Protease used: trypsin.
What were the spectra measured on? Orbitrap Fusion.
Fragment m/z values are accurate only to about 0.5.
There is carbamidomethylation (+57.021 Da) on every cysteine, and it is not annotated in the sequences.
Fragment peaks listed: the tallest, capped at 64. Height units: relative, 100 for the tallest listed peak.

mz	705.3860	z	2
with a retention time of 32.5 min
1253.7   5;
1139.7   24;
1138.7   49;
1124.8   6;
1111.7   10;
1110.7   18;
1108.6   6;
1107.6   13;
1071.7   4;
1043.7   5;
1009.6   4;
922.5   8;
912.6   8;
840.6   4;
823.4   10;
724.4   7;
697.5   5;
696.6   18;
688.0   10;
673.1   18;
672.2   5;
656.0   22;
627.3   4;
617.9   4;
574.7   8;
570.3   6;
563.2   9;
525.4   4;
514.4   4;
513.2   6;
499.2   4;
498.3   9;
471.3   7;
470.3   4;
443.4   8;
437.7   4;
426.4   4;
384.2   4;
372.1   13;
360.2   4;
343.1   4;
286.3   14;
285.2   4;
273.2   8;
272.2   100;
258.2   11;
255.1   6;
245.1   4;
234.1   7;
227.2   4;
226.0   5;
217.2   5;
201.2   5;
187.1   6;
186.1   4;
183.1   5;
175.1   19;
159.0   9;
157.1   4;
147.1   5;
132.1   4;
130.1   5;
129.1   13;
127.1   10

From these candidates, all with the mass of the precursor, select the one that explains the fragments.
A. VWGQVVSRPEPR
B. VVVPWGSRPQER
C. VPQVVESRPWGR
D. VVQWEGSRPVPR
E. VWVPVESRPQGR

Chosen: A (VWGQVVSRPEPR).

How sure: very high, 99%
Annotation: y1 +R = 175.1, y2 +P = 272.2, y4 +PE = 498.3, y7 +VSR = 840.6, y8++ +V = 470.3, y10 +GQ = 1124.8, y10++ = 563.2, y11++ +W = 656.0, b2 +VW = 286.3, b4 +GQ = 471.3, b5 +V = 570.3, b8 +VSR = 912.6, b9 +P = 1009.6, b10 +E = 1138.7, y1-H2O = 157.1, y2-NH3 = 255.1, y3-NH3 = 384.2, y6-NH3 = 724.4, y7-NH3 = 823.4, y8-NH3 = 922.5, y10-NH3 = 1107.6, a2 = 258.2, a4 = 443.4, a10 = 1110.7, parent-H2O++ = 696.6, imm(W) = 159.0, y10-NH3 iso1 = 1108.6, b10 iso1 = 1139.7